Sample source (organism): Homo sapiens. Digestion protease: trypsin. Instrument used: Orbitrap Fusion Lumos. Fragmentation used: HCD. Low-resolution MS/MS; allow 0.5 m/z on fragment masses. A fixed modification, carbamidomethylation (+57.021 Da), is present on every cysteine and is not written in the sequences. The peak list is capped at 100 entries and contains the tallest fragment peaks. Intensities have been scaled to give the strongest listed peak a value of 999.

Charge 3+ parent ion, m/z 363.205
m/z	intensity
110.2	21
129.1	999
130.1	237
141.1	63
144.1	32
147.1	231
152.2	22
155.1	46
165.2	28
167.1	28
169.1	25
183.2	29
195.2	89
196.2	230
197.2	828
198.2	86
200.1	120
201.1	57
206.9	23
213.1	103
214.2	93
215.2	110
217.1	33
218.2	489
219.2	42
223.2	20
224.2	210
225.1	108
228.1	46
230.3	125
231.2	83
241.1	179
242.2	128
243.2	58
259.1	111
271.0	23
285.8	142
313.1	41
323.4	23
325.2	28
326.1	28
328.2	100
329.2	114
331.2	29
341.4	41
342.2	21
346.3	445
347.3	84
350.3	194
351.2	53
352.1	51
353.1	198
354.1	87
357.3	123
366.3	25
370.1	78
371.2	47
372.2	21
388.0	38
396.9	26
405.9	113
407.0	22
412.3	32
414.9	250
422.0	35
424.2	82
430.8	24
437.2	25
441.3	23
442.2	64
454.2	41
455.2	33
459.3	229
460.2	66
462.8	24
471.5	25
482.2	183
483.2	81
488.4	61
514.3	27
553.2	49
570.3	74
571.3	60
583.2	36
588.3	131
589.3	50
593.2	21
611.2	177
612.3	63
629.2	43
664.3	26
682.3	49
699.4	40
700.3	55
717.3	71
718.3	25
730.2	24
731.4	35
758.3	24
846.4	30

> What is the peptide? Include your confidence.
KEEIEAQIK
Match probability: 0.90
Not ruled out: QLEEEIKAK (0.05)

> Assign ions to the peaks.
y1-H2O 129.1; b7^2 414.9; y1 147.1; y4 459.3; b2-NH3 241.1; y5-H2O^2 285.8; y5 588.3; y4^2 230.3; p-H2O^3 357.3; b7-H2O^2 405.9; y4 iso1 460.2; b6 700.3; y5 iso1 589.3; b5 629.2

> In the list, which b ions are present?
b5, b6 and b7.

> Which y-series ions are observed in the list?
y1, y4 and y5.